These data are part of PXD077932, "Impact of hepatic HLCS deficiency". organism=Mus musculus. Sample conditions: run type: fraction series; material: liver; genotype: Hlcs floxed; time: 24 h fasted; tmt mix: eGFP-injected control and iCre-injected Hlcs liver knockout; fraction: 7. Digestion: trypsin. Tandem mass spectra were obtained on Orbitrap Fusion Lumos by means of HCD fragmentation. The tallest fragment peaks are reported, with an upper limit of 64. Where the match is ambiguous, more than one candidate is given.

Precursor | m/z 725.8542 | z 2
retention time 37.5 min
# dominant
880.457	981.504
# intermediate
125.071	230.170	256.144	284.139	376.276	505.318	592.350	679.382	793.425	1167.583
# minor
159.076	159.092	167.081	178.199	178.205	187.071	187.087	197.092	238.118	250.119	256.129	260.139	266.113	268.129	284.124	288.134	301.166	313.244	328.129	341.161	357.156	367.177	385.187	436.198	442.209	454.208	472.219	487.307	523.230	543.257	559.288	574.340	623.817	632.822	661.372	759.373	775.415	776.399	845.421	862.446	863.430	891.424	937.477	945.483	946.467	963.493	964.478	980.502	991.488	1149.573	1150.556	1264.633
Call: DAPWTSNSSEK[+229.1629] 0.99
Elemental formula: C59[13C]4H96N15[15N]O23
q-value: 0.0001
Precursor neutral mass: 1449.694 Da
Residues the ladder does not order: D1-A2
Matched peaks: 981.504 (y7), 880.457 (y6), 256.144 (internal PW-CO), 679.382 (y4), 284.139 (internal PW), 793.425 (y5), 592.350 (y3), 376.276 (y1), 505.318 (y2), 1167.583 (y8), 230.170 (tag ion), 385.187 (internal PWT), 964.478 (y7-NH3), 963.493 (y7-H2O), 159.092 (Imm-W), 863.430 (y6-NH3), 367.177 (internal PWT-H2O), 284.124 (b3), 862.446 (y6-H2O), 776.399 (y5-NH3), 159.076 (a2), 256.129 (a3), 623.817 (y9-H2O²⁺), 1149.573 (y8-H2O), 288.134 (internal WT), 1150.556 (y8-NH3), 632.822 (y9²⁺), 661.372 (y4-H2O), 1264.633 (y9), 187.071 (b2), 775.415 (y5-H2O), 266.113 (b3-H2O), 487.307 (y2-H2O), 574.340 (y3-H2O), 472.219 (internal PWTS), 260.139 (internal WT-CO)